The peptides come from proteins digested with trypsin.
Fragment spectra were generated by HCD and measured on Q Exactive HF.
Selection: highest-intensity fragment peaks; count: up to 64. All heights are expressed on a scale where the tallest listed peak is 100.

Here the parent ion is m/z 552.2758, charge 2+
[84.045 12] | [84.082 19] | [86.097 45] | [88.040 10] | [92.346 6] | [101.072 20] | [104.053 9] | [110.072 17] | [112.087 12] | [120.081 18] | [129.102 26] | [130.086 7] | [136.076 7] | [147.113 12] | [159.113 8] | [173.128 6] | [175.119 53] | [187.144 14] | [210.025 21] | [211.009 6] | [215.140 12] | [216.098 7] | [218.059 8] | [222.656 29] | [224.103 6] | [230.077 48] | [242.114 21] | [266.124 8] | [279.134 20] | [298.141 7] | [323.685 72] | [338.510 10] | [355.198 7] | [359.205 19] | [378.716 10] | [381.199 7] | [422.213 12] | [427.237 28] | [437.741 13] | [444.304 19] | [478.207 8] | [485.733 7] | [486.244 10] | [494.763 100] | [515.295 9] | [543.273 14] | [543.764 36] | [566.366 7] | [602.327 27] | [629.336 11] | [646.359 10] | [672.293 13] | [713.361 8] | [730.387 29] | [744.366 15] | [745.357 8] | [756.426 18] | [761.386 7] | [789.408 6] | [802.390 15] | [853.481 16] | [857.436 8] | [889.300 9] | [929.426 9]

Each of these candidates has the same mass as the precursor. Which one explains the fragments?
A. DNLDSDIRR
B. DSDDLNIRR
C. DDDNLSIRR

Candidate A: DNLDSDIRR. The counts of b and y ions that match are 10 for A, 4 for B and 4 for C.

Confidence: 99%
Fragment assignments: 86.097 (imm L/I); 88.040 (a_1); 112.087 (imm R-NH3); 175.119 (y_1); 230.077 (b_2); 323.685 (y_5++); 381.199 (y_6++); 437.741 (y_7++); 444.304 (y_3); 486.244 (y_8-NH3++); 494.763 (y_8++); 543.273 (precursor-H2O++); 543.764 (precursor-NH3++); 629.336 (y_5-NH3); 646.359 (y_5); 744.366 (y_6-NH3); 761.386 (y_6); 929.426 (b_8)